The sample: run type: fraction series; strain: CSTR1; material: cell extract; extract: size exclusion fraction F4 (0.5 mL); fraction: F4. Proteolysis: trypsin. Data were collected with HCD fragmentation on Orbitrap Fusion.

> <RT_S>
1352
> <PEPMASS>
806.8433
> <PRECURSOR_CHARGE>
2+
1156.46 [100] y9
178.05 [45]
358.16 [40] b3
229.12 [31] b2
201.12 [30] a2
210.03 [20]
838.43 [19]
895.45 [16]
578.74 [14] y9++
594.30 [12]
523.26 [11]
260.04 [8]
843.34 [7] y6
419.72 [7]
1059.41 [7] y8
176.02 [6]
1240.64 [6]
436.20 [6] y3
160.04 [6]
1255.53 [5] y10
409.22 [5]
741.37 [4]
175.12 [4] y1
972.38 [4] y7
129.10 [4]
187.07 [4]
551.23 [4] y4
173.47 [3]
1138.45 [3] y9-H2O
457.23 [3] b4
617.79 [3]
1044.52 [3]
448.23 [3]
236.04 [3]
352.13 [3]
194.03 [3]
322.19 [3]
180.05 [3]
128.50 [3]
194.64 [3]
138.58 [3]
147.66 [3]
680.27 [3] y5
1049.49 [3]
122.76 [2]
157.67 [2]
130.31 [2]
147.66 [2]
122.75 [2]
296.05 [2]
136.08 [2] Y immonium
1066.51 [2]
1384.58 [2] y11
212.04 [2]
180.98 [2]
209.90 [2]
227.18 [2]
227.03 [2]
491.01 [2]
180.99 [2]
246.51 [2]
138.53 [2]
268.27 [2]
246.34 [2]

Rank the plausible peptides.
{"DIEVPSEYEDTC[Carbamidomethyl]R": 0.99}